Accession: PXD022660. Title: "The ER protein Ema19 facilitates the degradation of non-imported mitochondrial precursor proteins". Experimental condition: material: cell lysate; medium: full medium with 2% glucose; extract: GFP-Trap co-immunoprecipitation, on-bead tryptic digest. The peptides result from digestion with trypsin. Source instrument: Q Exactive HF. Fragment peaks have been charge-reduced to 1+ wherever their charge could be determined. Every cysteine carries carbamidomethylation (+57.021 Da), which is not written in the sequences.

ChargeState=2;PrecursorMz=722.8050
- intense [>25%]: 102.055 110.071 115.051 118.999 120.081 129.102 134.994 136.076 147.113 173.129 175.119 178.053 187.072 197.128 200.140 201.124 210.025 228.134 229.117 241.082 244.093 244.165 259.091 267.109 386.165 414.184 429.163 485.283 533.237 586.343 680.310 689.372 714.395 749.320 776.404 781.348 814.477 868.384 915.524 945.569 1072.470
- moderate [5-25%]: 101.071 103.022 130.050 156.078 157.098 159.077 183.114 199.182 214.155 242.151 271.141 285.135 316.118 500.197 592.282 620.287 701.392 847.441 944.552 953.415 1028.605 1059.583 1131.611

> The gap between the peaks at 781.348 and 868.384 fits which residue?
A residue mass of 87.032, that of serine (S), matches the observed gap of 87.036.

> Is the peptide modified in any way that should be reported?
No, none.

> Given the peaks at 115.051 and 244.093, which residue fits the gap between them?
That is a gap of 129.042, so it matches glutamate (E) (residue mass 129.043).

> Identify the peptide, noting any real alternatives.
GGEEGFSTFFHET (confidence 99%)

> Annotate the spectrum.
y1-H2O (102.055), Imm-H (110.071), b2 (115.051), Imm-F (120.081), b3 (244.093), y3 (386.165), y4 (533.237), y5 (680.310), y6 (781.348), y7 (868.384), y9 (1072.470)